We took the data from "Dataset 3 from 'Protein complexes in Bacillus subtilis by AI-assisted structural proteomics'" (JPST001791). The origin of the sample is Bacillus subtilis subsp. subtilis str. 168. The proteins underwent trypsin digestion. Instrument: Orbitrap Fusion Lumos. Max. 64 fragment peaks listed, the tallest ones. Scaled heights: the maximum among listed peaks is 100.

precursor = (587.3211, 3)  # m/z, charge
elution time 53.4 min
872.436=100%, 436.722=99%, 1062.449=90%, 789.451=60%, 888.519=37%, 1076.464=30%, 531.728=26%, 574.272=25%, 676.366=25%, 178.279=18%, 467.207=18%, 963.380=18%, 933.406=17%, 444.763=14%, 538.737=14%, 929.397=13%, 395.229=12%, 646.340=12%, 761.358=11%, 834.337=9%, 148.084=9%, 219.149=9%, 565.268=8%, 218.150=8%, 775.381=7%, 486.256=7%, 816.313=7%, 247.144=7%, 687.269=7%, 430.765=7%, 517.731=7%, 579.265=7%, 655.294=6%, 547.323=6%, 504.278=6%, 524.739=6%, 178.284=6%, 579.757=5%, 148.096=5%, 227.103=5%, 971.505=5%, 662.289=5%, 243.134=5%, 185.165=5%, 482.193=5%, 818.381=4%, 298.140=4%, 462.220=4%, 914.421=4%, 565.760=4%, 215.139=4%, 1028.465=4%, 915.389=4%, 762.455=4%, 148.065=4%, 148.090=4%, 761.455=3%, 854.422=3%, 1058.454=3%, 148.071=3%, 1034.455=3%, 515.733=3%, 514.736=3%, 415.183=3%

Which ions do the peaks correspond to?
218.150 = y(2), 462.220 = y(4), 646.340 = y(6), 775.381 = y(7), 872.436 = y(8), 436.722 = y(8)^2, 971.505 = y(9), 486.256 = y(9)^2, 547.323 = b(5), 676.366 = b(6), 789.451 = b(7), 395.229 = b(7)^2, 888.519 = b(8), 444.763 = b(8)^2, 854.422 = y(8)-18, 761.455 = a(7), 215.139 = int(EI-28), 227.103 = int(PE), 243.134 = int(EI), 298.140 = int(PEA), 655.294 = int(PEAIED)

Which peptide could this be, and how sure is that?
{"KVYGVEIVPEAIEDAK": 0.99}